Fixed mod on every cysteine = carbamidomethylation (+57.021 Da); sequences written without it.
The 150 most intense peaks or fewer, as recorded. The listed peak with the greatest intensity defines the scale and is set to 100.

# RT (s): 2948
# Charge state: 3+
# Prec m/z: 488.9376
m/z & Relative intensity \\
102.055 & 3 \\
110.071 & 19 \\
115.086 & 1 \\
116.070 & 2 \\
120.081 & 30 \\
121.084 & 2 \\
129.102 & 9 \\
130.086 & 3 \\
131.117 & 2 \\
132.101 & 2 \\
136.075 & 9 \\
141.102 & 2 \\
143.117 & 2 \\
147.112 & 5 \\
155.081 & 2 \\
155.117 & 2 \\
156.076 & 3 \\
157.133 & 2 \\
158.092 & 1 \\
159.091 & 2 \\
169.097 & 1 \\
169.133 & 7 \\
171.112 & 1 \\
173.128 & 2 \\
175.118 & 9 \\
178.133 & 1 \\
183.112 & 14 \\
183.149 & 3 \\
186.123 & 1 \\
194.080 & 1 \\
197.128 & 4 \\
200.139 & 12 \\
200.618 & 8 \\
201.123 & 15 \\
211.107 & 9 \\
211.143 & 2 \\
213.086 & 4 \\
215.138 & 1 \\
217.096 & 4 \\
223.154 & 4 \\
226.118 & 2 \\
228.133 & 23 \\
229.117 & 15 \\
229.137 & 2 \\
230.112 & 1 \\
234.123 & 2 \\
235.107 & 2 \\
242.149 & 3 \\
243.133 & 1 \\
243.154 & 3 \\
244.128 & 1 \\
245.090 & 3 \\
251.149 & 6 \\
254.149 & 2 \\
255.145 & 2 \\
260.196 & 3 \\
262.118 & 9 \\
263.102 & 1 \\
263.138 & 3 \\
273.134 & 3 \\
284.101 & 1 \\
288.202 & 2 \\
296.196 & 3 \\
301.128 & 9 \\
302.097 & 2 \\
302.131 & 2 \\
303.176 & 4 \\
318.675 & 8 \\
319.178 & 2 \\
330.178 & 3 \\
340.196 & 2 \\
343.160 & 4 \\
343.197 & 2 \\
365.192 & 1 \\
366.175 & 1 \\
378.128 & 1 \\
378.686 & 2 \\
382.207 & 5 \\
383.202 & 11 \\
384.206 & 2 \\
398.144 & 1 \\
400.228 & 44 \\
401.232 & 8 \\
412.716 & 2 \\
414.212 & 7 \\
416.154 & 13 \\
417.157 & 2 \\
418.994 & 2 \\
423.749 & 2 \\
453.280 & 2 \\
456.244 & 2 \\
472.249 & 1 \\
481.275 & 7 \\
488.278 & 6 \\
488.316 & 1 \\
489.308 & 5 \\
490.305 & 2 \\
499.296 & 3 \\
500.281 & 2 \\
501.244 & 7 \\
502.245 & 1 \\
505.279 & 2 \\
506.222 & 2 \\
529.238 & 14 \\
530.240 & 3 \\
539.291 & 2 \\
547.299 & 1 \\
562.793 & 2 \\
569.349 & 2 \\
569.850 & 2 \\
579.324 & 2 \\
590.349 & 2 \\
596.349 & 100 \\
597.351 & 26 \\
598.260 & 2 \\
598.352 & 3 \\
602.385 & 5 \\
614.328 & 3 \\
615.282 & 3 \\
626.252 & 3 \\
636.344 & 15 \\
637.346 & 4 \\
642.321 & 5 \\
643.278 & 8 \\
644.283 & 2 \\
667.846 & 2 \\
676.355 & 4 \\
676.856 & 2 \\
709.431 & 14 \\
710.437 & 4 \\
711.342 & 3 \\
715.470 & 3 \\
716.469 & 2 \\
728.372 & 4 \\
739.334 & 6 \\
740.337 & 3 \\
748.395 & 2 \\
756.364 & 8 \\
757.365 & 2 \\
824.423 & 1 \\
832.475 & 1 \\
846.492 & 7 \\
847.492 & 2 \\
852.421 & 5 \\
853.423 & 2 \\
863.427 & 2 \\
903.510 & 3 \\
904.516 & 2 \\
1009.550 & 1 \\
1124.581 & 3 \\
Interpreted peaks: 110.07: Imm-H | 136.08: Imm-Y | 155.08: int. PG | 158.09: y1-NH3 | 169.13: int. PV-CO | 175.12: y1 | 183.15: int. IP-CO | 197.13: int. PV | 200.14: a2 | 200.62: y4 2+ | 201.12: int. ID-CO | 211.11: b2-NH3 | 211.14: int. IP | 223.15: int. HI-CO | 226.12: int. PGA | 228.13: b2 | 229.12: int. ID | 229.14: b2 isotope | 251.15: int. HI | 254.15: int. VPG | 273.13: int. YH-CO | 301.13: int. YH | 302.13: int. YH isotope | 303.18: y3 | 343.16: int. NID | 378.69: b6 2+ | 383.20: y4-NH3 | 384.21: y4-NH3 isotope | 400.23: y4 | 401.23: y4 isotope | 414.21: int. YHI | 416.15: int. DYH | 417.16: int. DYH isotope | 423.75: y8 2+ | 456.24: b4 | 499.30: y5 | 505.28: y9 2+ | 506.22: int. NIDY | 529.24: int. IDYH | 530.24: int. IDYH isotope | 562.79: y10 2+ | 579.32: y6-NH3 | 596.35: y6 | 597.35: y6 isotope | 598.35: y6 2nd isotope | 667.85: y12-NH3 2+ | 676.36: y12 2+ | 676.86: y12 2+ isotope | 709.43: y7 | 710.44: y7 isotope | 728.37: a6 | 739.33: b6-NH3 | 740.34: b6-NH3 isotope | 756.36: b6 | 757.37: b6 isotope | 846.49: y8 | 847.49: y8 isotope | 852.42: b7-NH3 | 853.42: b7-NH3 isotope | 1009.55: y9 | 1124.58: y10
Best candidate: LNIDYHIPVPGAR 0.99
Modified residues: none; Molecular formula: C67H105N19O18; Error: +1.7 ppm; Share of listed intensity explained: 63%; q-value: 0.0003; From protein: beta-N-acetylhexosaminidase (LOC116300351, A0A6P8IF06); Position in protein: 791-803; Order not fixed by the main ion series: G11-A12

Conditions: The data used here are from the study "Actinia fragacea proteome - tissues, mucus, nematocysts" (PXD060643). The sample material stems from Actinia fragacea. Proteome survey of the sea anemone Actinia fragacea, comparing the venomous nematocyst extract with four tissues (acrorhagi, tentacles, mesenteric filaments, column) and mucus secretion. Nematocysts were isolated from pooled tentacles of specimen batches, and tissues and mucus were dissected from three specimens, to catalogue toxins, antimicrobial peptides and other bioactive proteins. Conditions of this sample: extract: SDT buffer protein extract, trypsin digest. Proteins were cut into peptides with trypsin. Instrument | Q Exactive HF.